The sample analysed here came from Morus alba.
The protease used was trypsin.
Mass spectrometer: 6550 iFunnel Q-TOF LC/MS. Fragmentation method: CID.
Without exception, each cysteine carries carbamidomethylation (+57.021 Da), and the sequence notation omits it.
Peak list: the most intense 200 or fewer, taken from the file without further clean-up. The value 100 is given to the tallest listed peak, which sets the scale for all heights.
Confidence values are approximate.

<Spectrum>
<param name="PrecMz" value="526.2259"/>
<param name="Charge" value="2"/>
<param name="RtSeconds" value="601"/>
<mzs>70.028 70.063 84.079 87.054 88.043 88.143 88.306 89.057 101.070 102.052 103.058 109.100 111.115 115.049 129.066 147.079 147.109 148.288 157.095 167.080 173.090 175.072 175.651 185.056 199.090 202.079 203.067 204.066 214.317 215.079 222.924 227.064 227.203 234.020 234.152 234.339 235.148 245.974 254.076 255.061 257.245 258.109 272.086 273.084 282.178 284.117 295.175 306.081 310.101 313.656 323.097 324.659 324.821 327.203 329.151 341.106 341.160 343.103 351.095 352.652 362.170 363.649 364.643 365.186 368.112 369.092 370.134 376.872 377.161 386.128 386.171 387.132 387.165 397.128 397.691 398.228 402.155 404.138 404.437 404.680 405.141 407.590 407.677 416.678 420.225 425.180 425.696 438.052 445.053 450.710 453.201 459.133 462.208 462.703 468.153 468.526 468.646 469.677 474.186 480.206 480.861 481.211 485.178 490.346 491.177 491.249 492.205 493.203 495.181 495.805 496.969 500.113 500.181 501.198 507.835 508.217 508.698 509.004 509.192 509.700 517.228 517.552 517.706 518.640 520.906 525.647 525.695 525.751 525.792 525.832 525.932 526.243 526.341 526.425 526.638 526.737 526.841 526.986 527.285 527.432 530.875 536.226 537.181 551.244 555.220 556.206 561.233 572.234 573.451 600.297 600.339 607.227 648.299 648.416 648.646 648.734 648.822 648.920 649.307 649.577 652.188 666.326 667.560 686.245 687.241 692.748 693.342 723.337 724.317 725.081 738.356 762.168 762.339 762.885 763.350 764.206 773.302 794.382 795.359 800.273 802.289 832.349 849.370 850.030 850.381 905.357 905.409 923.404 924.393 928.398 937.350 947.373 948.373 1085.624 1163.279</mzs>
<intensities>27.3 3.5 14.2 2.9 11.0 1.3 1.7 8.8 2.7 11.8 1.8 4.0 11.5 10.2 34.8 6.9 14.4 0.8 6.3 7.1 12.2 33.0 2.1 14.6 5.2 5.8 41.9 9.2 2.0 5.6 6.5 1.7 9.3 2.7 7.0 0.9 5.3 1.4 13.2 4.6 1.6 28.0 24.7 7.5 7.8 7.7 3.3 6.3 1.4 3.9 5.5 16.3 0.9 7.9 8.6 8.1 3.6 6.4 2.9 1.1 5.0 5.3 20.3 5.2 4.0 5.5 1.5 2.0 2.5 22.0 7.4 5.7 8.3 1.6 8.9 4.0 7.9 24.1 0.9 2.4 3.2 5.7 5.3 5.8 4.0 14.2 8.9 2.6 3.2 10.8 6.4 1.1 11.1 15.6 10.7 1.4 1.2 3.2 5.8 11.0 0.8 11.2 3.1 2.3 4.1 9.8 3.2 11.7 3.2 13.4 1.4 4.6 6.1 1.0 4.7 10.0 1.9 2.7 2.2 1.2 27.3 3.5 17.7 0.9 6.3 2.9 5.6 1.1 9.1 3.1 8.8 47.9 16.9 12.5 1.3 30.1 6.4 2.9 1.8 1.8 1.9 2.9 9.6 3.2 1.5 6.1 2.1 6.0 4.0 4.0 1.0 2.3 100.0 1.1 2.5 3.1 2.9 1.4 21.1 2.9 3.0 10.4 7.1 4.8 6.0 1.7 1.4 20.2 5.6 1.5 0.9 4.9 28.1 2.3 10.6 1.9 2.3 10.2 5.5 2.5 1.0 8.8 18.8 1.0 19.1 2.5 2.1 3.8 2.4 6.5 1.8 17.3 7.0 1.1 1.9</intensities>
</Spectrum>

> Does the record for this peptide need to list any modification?
Modifications to report: none.

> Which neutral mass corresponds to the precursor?
1050.437 Da, which is the difference m/z − 1.00728 multiplied by 2.

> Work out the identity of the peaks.
P immonium (70.063), K-NH3 immonium (84.079), N immonium (87.054), y(1) (147.109), a(2) (175.072), b(2)-H2O (185.056), b(2) (203.067), b(3)-H2O (272.086), y(6)^2+ (324.659), y(3) (365.186), b(4)-H2O (386.128), b(4)-H2O 13C (387.132), b(4) (404.138), int ADMS (405.141), y(8)-NH3^2+ (416.678), y(4)-H2O (462.208), y(4) (480.206), b(5) (501.198), p-NH3^2+ (517.706), y(5) (551.244), b(6) (572.234), y(6) (648.299), b(7) (687.241), y(7) (762.339), b(8)-H2O (800.273), y(8)-NH3 (832.349), y(8) (849.370), y(8) 13C (850.381)

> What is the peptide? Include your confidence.
DSSNPADMSK
Certainty: 0.90

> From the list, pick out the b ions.
b2, b4, b5, b6 and b7.

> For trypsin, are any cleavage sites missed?
Missed cleavages: none.

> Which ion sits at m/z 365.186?
The signal at m/z 365.186 corresponds to y(3), namely the last 3 residues (MSK), charge 1+.